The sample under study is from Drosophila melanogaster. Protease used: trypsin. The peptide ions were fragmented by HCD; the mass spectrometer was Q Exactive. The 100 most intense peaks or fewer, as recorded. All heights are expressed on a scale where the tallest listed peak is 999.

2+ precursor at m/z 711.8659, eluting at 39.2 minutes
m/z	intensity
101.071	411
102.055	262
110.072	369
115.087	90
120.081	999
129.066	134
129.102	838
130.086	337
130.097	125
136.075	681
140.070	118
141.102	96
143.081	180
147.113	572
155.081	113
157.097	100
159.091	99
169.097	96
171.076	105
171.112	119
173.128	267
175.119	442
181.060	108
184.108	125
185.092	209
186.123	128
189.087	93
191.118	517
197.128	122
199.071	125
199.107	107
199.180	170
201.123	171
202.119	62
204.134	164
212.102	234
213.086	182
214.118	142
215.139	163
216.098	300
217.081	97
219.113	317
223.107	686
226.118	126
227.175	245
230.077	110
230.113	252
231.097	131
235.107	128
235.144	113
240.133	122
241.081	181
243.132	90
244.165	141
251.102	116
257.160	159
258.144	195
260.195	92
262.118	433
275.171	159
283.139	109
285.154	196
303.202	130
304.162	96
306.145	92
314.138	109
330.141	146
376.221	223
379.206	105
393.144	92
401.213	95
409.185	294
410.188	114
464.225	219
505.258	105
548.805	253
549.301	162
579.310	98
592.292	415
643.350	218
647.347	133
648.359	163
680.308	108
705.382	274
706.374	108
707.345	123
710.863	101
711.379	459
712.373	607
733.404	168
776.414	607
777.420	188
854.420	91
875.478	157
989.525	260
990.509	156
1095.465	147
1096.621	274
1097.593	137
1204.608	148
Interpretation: AFSQNVALSETQK (firm)
Bonds covered: 11 of 12
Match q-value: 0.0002
Protein: Augmin complex subunit msd1 (msd1, Q9W0G7)
Location: 46-58
Taxon: Drosophila melanogaster
Neutral mass: 1421.717 Da
Order taken from the database: A1-F2
Matched peaks: immonium Q at 101.071; immonium E at 102.055; immonium F at 120.081; y1-H2O+ at 129.102; y1-NH3+ at 130.086; y1+ at 147.113; a2+ at 191.118; b2+ at 219.113; y2-H2O+ at 257.160; y2-NH3+ at 258.144; y2+ at 275.171; internal NVA at 285.154; b3+ at 306.145; internal SQN at 330.141; y3+ at 376.221; y4+ at 505.258; y5+ at 592.292; y6+ at 705.382; y7+ at 776.414; y7+ iso1 at 777.420; y8+ at 875.478; y9+ at 989.525; y11+ at 1204.608